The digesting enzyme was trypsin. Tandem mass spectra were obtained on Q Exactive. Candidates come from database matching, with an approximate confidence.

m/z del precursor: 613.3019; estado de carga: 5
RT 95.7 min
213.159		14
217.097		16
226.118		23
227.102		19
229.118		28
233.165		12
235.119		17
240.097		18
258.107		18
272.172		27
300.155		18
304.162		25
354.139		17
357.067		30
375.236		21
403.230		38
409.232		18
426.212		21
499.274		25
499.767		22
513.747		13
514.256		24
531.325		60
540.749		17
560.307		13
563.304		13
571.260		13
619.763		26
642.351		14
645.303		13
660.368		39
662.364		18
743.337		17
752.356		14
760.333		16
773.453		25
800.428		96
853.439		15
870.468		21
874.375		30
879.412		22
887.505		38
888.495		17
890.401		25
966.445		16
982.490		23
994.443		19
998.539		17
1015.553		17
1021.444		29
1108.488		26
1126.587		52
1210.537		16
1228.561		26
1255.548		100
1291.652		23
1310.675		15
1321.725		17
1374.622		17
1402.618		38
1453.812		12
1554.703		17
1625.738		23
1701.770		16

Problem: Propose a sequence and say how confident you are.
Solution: FNDLREDMPHFIGEAFQQNLEKVER
Conf.: 0.99
Other contenders: none close

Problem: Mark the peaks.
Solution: internal DL (229.118); internal PH (235.119); internal GEA-H2O (240.097); internal GEA (258.107); internal IGE (300.155); y2 (304.162); y3 (403.230); y8-H2O²⁺ (499.274); y8-NH3²⁺ (499.767); y4 (531.325); y9-H2O²⁺ (563.304); b10-NH3²⁺ (619.763); y5 (660.368); y6 (773.453); y7-NH3 (870.468); b7 (890.401); y8 (1015.553); b8 (1021.444); y9-NH3 (1126.587); b10 (1255.548); a11 (1374.622); b11 (1402.618); b14 (1701.770)

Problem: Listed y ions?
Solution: y2, y3, y4, y5, y6 and y8.